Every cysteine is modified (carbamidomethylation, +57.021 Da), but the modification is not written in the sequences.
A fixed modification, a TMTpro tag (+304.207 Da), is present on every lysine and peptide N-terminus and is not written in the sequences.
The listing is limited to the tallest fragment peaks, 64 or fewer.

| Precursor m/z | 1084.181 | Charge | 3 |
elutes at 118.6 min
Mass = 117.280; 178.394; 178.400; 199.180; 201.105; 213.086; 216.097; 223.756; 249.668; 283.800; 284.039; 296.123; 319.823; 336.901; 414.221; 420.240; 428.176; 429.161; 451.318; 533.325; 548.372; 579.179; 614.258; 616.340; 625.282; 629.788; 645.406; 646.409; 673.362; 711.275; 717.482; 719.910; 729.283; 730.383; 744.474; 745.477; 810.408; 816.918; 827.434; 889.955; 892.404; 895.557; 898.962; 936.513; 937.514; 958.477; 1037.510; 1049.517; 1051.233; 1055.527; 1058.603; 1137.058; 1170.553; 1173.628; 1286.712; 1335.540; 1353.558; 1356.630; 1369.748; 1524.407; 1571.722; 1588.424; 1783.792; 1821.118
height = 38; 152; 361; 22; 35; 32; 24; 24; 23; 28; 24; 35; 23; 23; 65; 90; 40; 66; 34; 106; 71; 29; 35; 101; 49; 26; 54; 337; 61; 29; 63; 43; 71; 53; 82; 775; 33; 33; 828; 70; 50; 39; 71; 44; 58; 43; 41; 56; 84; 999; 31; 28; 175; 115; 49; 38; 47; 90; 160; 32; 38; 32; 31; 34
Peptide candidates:
#1 DILVPSEDLT(+79.97)PDSQWDPMPGGPGSLSR [0.99]
Formula: C132[13C]7H218N33[15N]2O50PS
Calculated monoisotopic mass: 3249.5226 Da
Share of listed intensity explained: 71%
Species: Homo sapiens
Measured neutral mass: 3249.521 Da
Order taken from the database: P5-E7, P11-D12, S13-Q14, P22-R27
Identified fragments: 213.086 -> internal PD; 216.097 -> internal SQ; 414.221 -> y9^2; 420.240 -> b1; 428.176 -> internal PDSQ; 429.161 -> internal PSED; 533.325 -> b2; 614.258 -> internal PDSQW; 616.340 -> y6; 646.409 -> b3; 673.362 -> y7; 717.482 -> a4; 729.283 -> internal PDSQWD; 730.383 -> y8; 745.477 -> b4; 810.408 -> y9-NH3; 827.434 -> y9; 892.404 -> y17^2; 958.477 -> y10; 1037.510 -> y11-H2O; 1055.527 -> y11; 1058.603 -> b7; 1170.553 -> y12; 1173.628 -> b8; 1286.712 -> b9; 1356.630 -> y13; 1369.748 -> b10-H3PO4; 1571.722 -> y15; 1783.792 -> y17

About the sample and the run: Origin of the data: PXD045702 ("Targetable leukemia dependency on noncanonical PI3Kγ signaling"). Sample origin: Homo sapiens. Sample details: extract: phosphopeptide enrichment (Fe-NTA). Digestion was done with trypsin. The instrument was Orbitrap Fusion Lumos, and the fragmentation method was HCD.